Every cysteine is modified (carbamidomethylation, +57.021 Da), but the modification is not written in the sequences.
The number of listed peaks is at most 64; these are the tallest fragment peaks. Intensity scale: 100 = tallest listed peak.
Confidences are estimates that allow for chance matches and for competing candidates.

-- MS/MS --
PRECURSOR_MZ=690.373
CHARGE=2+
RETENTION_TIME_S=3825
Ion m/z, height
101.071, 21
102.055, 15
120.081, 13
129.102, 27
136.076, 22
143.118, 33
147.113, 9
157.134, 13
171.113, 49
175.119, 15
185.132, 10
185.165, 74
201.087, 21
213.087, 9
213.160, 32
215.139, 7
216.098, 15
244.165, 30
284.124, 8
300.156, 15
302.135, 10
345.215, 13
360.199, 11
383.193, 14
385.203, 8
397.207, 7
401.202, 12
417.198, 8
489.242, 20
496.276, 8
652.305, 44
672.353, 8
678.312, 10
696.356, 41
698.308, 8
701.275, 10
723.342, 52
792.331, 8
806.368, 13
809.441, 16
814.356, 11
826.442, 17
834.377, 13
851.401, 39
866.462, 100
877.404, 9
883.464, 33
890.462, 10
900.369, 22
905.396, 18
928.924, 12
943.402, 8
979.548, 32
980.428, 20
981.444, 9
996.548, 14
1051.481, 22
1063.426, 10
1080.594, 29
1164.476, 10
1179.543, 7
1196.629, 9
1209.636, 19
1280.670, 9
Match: VAETLGISTYTPK
How sure: confident
Mods: none | Share of listed intensity explained: 41% | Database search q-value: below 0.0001
Ions assigned: immonium E = 102.055, y1-H2O = 129.102, immonium Y = 136.076, a2 = 143.118, y1 = 147.113, b2 = 171.113, y2 = 244.165, internal-AET-H2O = 284.124, b3 = 300.156, internal-AET = 302.135, y3 = 345.215, b4-H2O = 383.193, b4 = 401.202, b5-H2O = 496.276, y6 = 696.356, y7 = 809.441, y8 = 866.462, y9 = 979.548, y10 = 1080.594, y11 = 1209.636, y12 = 1280.670
Probable co-eluting peptide: IVSEKDFAQAEQAYENAR/3 at m/z 690.33, with y1 = 175.119, b2 = 213.160, y3 = 360.199, y4 = 489.242, y5 = 652.305, b6 = 672.353, y6 = 723.342, y7 = 851.401, b8 = 890.462, y9 = 1051.481, y10 = 1179.543

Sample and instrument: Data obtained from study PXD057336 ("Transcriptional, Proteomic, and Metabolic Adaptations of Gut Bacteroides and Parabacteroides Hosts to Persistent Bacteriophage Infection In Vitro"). enzyme=trypsin. The instrument in this experiment was Orbitrap Exploris 480; ions were fragmented by HCD.